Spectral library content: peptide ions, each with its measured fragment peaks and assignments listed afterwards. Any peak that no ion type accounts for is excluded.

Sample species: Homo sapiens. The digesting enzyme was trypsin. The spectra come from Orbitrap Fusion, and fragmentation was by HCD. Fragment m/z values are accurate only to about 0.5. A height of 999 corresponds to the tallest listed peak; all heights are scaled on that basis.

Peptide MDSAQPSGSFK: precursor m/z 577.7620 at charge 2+
120.20; 39 Imm-F
129.17; 72 y1-H2O
147.22; 64 y1
219.15; 123 a2
247.14; 243 b2
276.21; 26 y2-H2O
294.27; 51 y2
316.20; 126 b3-H2O
334.21; 142 b3
363.30; 37 y3-H2O
377.28; 33 a4
381.26; 36 y3
387.26; 93 b4-H2O
405.26; 52 b4
438.33; 82 y4
439.30; 26 y4 13C
525.33; 96 y5
526.33; 28 y5 13C
533.27; 29 b5
604.39; 79 y6-H2O
622.41; 999 y6
623.37; 414 y6 13C
717.45; 84 b7
718.45; 43 b7 13C
732.40; 95 y7-H2O
733.37; 278 y7-NH3
734.38; 114 y7-NH3 13C
750.42; 66 y7
751.42; 35 y7 13C
804.44; 26 y8-NH3
821.46; 107 y8
822.49; 62 y8 13C
891.43; 40 y9-NH3
908.47; 221 y9
1005.50; 37 y10-H2O
1006.48; 42 y10-NH3
1023.47; 214 y10
1024.54; 175 y10 13C
Probability correct: 99%

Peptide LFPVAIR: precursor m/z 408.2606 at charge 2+
120.12; 505 Imm-F
157.19; 39 y1-H2O
175.16; 135 y1
233.18; 354 a2
261.23; 37 b2
271.26; 44 y2-NH3
278.35; 357 y5++
288.28; 30 y2
342.29; 64 y3-NH3
359.29; 396 y3
360.38; 61 y3 13C
458.34; 427 y4
459.30; 121 y4 13C
538.40; 70 y5-NH3
539.40; 19 y5-NH3 13C
555.41; 999 y5
556.39; 272 y5 13C
702.49; 32 y6
703.54; 11 y6 13C
Probability correct: 99%

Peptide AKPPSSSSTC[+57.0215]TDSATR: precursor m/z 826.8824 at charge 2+
280.20; 22 b3-NH3
434.29; 67 y4
679.00; 119 y13++
727.38; 999 y14++
817.47; 129 parent-H2O++
1085.47; 26 y10
1172.55; 35 y11
1219.69; 28 b12
1259.58; 62 y12
1260.51; 26 y12 13C
1356.62; 93 y13
1357.59; 49 y13 13C
1453.73; 64 y14
1454.63; 40 y14 13C
Probability correct: 99%

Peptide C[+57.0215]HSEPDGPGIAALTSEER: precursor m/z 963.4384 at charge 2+
270.21; 86 a2
298.09; 552 b2
304.21; 92 y2
367.17; 84 b3-H2O
385.16; 252 b3
416.19; 179 y3-NH3
486.21; 100 a4
496.17; 228 b4-H2O
497.18; 98 b4-H2O 13C
502.27; 77 y4-H2O
514.22; 275 b4
520.26; 496 y4
521.38; 79 y4 13C
621.37; 70 y5
707.10; 136 y14++
726.18; 73 b6
734.39; 67 y6
783.19; 179 b7
805.47; 97 y7
806.48; 65 y7 13C
876.50; 165 y8
954.61; 344 parent-H2O++
1050.46; 98 b10
1143.51; 200 y11
1200.67; 474 y12
1201.73; 290 y12 13C
1412.80; 999 y14
1413.74; 452 y14 13C
1541.76; 110 y15
1628.89; 397 y16
1629.81; 145 y16 13C
Probability correct: 99%

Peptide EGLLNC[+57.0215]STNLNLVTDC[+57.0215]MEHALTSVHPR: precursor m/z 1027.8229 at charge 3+
169.10; 154 b2-H2O
175.26; 114 y1
187.15; 440 b2
254.19; 153 y2-H2O
272.24; 702 y2
282.22; 126 b3-H2O
300.21; 742 b3
395.29; 134 b4-H2O
409.30; 378 y3
410.35; 137 y3 13C
413.30; 118 b4
508.29; 150 y4
509.37; 309 b5-H2O or y9++
527.36; 200 b5
595.45; 269 y5
669.44; 156 b6-H2O
696.45; 446 y6
719.61; 294 y12++
777.20; 315 y13++
809.55; 504 y7
810.49; 335 y7 13C
827.71; 683 y14++
877.13; 659 y15++
880.55; 709 y8
881.61; 371 y8 13C
933.78; 608 y16++
990.81; 999 y17++
1017.61; 599 y9
1018.58; 435 y9 13C
1047.28; 541 y18++
1103.95; 292 y19++
1146.64; 449 y10
1147.59; 287 y10 13C
1154.82; 498 y20++
1197.99; 301 y21++
1277.84; 407 y11
1335.38; 516 y23++
1391.91; 133 y24++
1437.69; 334 y12
1438.74; 311 y12 13C
1552.72; 158 y13
1653.78; 562 y14
1654.76; 569 y14 13C
1752.90; 237 y15
1753.88; 220 y15 13C
Probability correct: 99%